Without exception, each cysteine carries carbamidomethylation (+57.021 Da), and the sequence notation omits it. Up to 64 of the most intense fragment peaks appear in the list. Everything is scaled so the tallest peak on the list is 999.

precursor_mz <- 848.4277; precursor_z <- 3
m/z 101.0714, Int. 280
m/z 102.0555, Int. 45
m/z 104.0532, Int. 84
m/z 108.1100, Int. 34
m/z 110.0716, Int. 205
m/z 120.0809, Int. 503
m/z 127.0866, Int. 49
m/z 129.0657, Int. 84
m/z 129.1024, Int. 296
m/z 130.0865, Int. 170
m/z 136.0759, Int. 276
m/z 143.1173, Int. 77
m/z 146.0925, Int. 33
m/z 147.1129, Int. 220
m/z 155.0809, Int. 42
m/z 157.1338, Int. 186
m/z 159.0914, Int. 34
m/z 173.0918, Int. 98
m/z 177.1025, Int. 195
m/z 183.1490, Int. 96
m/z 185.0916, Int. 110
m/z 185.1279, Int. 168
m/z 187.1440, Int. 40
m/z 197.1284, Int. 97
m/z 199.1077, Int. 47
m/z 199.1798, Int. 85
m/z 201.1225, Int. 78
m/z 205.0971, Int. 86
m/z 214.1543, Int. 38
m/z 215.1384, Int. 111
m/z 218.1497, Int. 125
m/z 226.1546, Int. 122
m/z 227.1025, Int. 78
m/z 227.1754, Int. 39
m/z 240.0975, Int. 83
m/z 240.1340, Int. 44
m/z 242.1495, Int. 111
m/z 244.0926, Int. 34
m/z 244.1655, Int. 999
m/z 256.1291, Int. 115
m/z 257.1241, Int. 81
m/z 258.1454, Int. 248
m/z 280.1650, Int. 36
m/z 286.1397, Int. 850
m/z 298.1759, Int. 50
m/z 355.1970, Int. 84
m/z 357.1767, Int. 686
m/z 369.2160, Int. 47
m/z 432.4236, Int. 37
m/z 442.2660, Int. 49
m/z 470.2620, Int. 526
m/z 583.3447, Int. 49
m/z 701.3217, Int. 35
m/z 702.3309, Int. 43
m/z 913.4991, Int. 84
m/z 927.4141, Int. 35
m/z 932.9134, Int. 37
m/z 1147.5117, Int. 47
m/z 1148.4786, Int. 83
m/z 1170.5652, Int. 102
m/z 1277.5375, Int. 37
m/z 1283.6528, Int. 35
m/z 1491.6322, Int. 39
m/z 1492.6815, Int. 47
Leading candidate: DGIAIITTAASDMLSEHSFIPEPK [0.90]
Formula: C112H179N27O38S | Theoretical neutral mass: 2542.2625 Da | Precursor error: -0.5 ppm | Intensity explained: 71% | Backbone bonds with an ion: 7 of 23 | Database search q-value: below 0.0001 | Protein: Glutamate receptor ionotropic, NMDA 2B (Grin2b, Q01097) | Order taken from the database: D1-I3, T7-M13, L14-E22
Ions assigned: 102.0555 [imm(E)] | 104.0532 [imm(M)] | 110.0716 [imm(H)] | 120.0809 [imm(F)] | 129.1024 [y1-H2O] | 130.0865 [y1-NH3] | 147.1129 [y1] | 155.0809 [int TA-H2O] | 157.1338 [int IA-CO] | 173.0918 [int TA] | 185.1279 [int IA] | 187.1440 [int IT-CO] | 197.1284 [int IT-H2O] | 199.1077 [int PE-CO] | 199.1798 [int II-CO] | 201.1225 [int LS] | 215.1384 [int IT] | 226.1546 [y2-H2O] | 227.1025 [int PE] | 227.1754 [int II] | 242.1495 [int GIA] | 244.1655 [y2] | 258.1454 [a3] | 286.1397 [b3] | 355.1970 [y3-H2O] | 357.1767 [b4] | 442.2660 [a5] | 470.2620 [b5] | 583.3447 [b6] | 1283.6528 [y11]

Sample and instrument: The sample under study is from Mus musculus. The sample: strain: C57BL/6J; material: hippocampus; time: 7 days after status epilepticus induction. Proteolytic enzyme: trypsin. MS/MS acquired on Q Exactive.